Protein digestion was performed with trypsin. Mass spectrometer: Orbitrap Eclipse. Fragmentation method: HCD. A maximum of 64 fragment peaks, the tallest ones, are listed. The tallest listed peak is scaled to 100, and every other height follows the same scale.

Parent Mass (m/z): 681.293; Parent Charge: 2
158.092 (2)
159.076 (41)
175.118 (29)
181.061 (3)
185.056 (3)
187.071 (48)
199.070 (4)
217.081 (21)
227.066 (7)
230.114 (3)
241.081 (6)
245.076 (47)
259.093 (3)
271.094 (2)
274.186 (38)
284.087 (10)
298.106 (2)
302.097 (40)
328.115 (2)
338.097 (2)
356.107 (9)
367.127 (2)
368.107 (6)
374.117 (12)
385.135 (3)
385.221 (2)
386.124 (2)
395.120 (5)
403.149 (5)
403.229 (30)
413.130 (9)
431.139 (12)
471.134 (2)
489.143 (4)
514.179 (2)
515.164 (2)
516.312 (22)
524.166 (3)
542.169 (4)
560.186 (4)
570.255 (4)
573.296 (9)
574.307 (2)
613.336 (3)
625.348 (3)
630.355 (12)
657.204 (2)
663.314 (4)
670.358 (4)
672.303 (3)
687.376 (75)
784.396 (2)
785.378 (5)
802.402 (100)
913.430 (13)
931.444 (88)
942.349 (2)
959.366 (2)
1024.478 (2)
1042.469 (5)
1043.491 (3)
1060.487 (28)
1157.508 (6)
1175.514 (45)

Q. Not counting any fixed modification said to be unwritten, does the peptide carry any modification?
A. No.

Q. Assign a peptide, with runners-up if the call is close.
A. GEDEEDGNLEVR (very strong)

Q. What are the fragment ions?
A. 175.118 y1 | 274.186 y2 | 403.229 y3 | 516.312 y4 | 630.355 y5 | 687.376 y6 | 802.402 y7 | 931.444 y8 | 1060.487 y9 | 1175.514 y10 | 187.071 b2 | 302.097 b3 | 431.139 b4 | 560.186 b5 | 158.092 y1-NH3 | 385.221 y3-H2O | 784.396 y7-H2O | 785.378 y7-NH3 | 913.430 y8-H2O | 1042.469 y9-H2O | 1157.508 y10-H2O | 284.087 b3-H2O | 413.130 b4-H2O | 542.169 b5-H2O | 657.204 b6-H2O | 159.076 a2 | 217.081 int(ED-CO) | 227.066 int(ED-H2O) | 241.081 int(EE-H2O) | 245.076 int(ED) | 259.093 int(EE) | 356.107 int(EDE-H2O) | 374.117 int(EDE) | 489.143 int(DEED)